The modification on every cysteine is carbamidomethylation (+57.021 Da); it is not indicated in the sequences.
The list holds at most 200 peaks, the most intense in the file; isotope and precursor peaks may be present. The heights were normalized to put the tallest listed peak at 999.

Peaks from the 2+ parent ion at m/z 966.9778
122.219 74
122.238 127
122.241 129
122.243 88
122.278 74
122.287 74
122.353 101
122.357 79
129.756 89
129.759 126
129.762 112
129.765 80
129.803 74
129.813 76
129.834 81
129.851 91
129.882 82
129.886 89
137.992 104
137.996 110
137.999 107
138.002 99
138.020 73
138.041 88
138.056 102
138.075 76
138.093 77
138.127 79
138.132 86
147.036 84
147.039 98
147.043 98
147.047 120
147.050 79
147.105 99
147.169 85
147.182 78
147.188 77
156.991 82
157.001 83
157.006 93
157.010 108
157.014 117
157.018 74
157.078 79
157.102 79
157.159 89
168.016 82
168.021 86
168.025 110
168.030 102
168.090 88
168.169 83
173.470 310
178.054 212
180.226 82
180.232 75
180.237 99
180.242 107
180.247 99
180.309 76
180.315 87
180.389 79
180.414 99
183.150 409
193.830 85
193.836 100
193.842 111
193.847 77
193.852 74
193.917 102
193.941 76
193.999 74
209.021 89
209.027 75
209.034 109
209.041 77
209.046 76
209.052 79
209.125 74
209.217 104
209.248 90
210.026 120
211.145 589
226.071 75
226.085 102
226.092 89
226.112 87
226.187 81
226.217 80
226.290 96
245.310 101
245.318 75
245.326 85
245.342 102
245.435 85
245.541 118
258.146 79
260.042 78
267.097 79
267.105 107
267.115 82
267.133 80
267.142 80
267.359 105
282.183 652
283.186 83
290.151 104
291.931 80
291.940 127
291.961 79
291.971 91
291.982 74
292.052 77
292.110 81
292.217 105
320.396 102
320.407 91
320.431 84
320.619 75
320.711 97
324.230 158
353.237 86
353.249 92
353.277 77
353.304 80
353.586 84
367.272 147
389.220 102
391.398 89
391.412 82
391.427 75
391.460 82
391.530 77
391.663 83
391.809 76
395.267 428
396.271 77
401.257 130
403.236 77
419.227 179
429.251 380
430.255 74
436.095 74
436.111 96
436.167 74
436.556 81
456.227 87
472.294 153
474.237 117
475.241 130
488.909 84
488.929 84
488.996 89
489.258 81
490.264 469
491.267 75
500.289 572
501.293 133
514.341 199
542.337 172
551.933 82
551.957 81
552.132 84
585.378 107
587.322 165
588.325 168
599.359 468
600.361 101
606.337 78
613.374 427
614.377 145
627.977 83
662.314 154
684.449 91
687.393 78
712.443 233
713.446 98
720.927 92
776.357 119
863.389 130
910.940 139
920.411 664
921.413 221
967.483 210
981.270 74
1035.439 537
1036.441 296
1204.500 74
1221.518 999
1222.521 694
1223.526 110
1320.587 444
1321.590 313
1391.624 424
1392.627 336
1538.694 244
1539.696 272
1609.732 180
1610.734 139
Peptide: IPIAFAVWDGSNGDAGSQK (confidence 99%)
Modified residues: none
Chemical formula: C86H129N23O28
Mass error: +1.7 ppm
Share of listed intensity explained: 48%
Termini: one end was not made by the enzyme
Matched peaks: 419.227 -> y4; 490.264 -> y5; 662.314 -> y7; 776.357 -> y8; 863.389 -> y9; 920.411 -> y10; 1035.439 -> y11; 1221.518 -> y12; 1320.587 -> y13; 1391.624 -> y14; 1538.694 -> y15; 1609.732 -> y16; 211.145 -> b2; 324.230 -> b3; 395.267 -> b4; 542.337 -> b5; 613.374 -> b6; 712.443 -> b7; 258.146 -> y2-NH3; 1204.500 -> y12-NH3; 183.150 -> a2; 367.272 -> a4; 514.341 -> a5; 585.378 -> a6; 684.449 -> a7; 282.183 -> int(PIA); 290.151 -> int(AFA); 389.220 -> int(AFAV); 403.236 -> int(IAFA); 429.251 -> int(PIAF); 500.289 -> int(PIAFA); 599.359 -> int(PIAFAV); 283.186 -> int(PIA) iso1; 396.271 -> b4 iso1; 430.255 -> int(PIAF) iso1; 491.267 -> y5 iso1; 501.293 -> int(PIAFA) iso1; 600.361 -> int(PIAFAV) iso1; 614.377 -> b6 iso1; 713.446 -> b7 iso1; 921.413 -> y10 iso1; 1036.441 -> y11 iso1; 1222.521 -> y12 iso1; 1223.526 -> y12 iso2; 1321.590 -> y13 iso1; 1392.627 -> y14 iso1; 1539.696 -> y15 iso1; 1610.734 -> y16 iso1

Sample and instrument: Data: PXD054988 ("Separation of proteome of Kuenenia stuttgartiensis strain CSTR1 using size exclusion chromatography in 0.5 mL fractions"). Species sampled: Candidatus Kuenenia stuttgartensis. Experimental condition: run type: fraction series; strain: CSTR1; material: cell extract; extract: size exclusion fraction F4 (0.5 mL); fraction: F4. Digest: trypsin. The peptide ions were fragmented by HCD; the mass spectrometer was Orbitrap Fusion.